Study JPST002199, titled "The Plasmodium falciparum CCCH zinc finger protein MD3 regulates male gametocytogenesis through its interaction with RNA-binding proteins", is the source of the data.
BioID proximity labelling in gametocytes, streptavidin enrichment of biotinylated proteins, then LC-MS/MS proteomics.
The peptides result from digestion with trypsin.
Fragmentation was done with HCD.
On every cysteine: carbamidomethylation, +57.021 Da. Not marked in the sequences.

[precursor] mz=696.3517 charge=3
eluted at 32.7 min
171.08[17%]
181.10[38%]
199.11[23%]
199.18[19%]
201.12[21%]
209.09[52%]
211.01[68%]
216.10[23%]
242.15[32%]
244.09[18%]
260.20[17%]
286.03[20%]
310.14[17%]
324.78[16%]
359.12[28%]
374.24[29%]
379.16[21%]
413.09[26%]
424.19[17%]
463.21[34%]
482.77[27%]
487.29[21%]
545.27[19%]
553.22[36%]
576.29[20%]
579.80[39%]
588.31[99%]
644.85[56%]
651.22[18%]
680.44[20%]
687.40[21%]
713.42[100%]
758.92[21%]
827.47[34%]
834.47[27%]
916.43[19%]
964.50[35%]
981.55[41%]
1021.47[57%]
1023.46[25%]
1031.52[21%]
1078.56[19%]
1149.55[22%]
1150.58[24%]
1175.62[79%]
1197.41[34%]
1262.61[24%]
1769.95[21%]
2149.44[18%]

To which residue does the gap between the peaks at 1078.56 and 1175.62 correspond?
A gap of 97.06 fits proline (P), residue mass 97.05.

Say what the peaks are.
260.20 -> y2 +IK | 374.24 -> y3 +N | 713.42 -> y6 +PLE | 827.47 -> y7 +N | 482.77 -> y8²⁺ +H | 1078.56 -> y9 +N | 1175.62 -> y10 +P | 588.31 -> y10²⁺ | 644.85 -> y11²⁺ +L | 579.80 -> y10-NH3²⁺ | 209.09 -> b2-H2O | 310.14 -> b3-H2O | 424.19 -> b4-H2O | 553.22 -> b5-H2O | 199.11 -> a2 | 216.10 -> internal TN | 244.09 -> internal NE | 359.12 -> internal NED | 463.21 -> internal PNHN

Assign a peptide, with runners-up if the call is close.
EPTNEDILPNHNPLENIK 99%

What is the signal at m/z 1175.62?
The m/z 1175.62 peak is y10, meaning the last 10 residues (PNHNPLENIK), charge 1+.

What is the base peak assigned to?
Assignment for m/z 713.42: y6, i.e. the last 6 residues (PLENIK), charge 1+.

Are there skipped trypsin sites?
It has none.